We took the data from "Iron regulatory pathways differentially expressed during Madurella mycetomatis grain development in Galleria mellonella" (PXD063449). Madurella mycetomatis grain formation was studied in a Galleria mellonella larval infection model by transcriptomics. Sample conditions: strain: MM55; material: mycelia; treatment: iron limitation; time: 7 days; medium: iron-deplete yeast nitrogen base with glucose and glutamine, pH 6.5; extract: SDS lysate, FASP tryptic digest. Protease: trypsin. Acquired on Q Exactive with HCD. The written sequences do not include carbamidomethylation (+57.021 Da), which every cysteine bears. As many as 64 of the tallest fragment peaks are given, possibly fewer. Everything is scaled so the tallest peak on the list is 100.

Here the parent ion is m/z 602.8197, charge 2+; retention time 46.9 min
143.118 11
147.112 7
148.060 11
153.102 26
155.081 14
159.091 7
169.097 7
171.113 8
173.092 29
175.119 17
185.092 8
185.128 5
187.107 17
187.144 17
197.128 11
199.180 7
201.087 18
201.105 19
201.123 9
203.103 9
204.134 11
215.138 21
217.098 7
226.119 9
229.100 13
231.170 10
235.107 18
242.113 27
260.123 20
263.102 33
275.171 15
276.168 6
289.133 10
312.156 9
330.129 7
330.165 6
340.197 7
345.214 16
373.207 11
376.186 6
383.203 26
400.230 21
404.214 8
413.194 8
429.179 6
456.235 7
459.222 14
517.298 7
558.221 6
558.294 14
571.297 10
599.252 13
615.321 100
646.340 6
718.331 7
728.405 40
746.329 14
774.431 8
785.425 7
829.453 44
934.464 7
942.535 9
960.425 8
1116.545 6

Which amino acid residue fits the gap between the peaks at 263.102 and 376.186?
Peak-to-peak difference 113.084; matches leucine or isoleucine (L/I), residue mass 113.084.

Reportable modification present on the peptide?
Negative.

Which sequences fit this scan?
FDITIGGTPAGR
Estimated probability: 99%
Other candidates: none

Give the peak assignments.
y1 +R 175.119
y4 +PAG 400.230
y6 +GT 558.294
y7 +G 615.321
y8 +I 728.405
y9 +T 829.453
y10 +I 942.535
b2 +FD 263.102
b3 +I 376.186
y4-NH3 383.203
b4-H2O 459.222
a2 235.107
int(PAG) 226.119
int(DIT-H2O) 312.156
int(DIT) 330.165

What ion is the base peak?
Identity of m/z 615.321: y7 - the last 7 residues (GGTPAGR), charge 1+.

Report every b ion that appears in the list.
b2 and b3.

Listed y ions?
y1, y4, y6, y7, y8, y9 and y10.

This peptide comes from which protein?
peptidylprolyl isomerase (MMYC01_201904, A0A175WBJ4), residues 15 to 26.